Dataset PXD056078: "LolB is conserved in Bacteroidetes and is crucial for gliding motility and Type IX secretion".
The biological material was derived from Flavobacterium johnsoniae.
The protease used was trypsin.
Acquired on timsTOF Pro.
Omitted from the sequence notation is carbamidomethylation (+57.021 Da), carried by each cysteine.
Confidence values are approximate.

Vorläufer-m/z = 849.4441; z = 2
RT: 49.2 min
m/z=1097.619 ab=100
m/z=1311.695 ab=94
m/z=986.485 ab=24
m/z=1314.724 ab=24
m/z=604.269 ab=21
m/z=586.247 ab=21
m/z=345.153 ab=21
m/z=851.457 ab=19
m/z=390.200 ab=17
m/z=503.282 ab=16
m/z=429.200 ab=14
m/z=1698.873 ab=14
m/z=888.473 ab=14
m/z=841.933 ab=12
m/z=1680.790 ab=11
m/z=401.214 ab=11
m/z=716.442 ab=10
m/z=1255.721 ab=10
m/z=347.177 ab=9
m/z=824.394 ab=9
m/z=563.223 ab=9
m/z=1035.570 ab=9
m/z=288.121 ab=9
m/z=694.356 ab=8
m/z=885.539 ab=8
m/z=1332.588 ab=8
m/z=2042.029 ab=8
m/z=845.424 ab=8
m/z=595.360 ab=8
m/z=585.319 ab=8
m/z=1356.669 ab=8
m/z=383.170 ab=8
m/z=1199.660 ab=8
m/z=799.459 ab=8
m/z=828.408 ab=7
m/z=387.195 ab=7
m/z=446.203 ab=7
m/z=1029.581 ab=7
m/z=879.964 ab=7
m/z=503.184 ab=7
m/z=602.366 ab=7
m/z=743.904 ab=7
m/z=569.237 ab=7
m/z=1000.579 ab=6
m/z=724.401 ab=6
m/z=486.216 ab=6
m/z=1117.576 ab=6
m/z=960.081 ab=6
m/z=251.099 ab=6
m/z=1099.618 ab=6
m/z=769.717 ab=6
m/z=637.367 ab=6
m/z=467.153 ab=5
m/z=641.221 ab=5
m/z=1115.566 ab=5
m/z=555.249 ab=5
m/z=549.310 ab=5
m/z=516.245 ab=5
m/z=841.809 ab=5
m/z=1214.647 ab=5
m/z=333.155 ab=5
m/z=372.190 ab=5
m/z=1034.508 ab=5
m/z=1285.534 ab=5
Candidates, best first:
- ESAVPVEVYSPVFFK (80%)
Observed mass: 1696.874 Da
Peak assignments: 288.121 [b3]; 387.195 [b4]; 637.367 [y5]; 724.401 [y6]; 1115.566 [y9]; 1214.647 [y10]; 1311.695 [y11]